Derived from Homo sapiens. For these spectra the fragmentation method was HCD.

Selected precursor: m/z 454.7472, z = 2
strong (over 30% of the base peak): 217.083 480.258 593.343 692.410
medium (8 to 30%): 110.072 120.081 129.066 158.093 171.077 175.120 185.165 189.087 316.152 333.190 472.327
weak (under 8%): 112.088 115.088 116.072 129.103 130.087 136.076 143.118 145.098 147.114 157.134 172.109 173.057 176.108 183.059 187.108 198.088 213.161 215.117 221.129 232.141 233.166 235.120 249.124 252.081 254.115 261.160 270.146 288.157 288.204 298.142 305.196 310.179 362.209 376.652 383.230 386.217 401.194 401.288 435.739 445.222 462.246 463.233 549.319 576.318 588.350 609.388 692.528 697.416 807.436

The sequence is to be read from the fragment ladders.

A precursor at m/z 454.7472 with charge 2+ means a neutral mass of 907.480 Da.

y ladder from the C-terminus, baseline water + proton = 19.018:
y1 175.120: +156.102 = R
y2 232.141: +57.021 = G
y3 333.190: +101.049 = T
y4 480.258: +147.068 = F
y5 593.343: +113.085 = L/I
y6 692.410: +99.067 = V
y7 807.436: +115.026 = D
From: last y ion; to: whole peptide (MH+); difference: 101.05 = T

b series, read from the N-terminus, starting from a proton (1.007):
b2 217.083: +216.076 = a gap that could be D + T, or E + S
b3 316.152: +99.069 = V

With a calculated mass of 907.476 Da, TDVLFTGR is the matched peptide. The steps do not tell L from I, so the letters chosen there are not shown by the ladders.

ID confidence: secure, 99%
Identified fragments: 112.088 R-NH3 immonium; 120.081 F immonium; 158.093 y1-NH3; 175.120 y1; 185.165 int. VL-CO; 189.087 a2; 213.161 int. VL; 215.117 y2-NH3; 217.083 b2; 221.129 int. FT-CO; 232.141 y2; 233.166 int. LF-CO; 249.124 int. FT; 261.160 int. LF; 288.157 a3; 298.142 b3-H2O; 316.152 b3; 333.190 y3; 362.209 int. LFT; 462.246 y4-H2O; 463.233 y4-NH3; 480.258 y4; 576.318 y5-NH3; 593.343 y5; 692.410 y6; 807.436 y7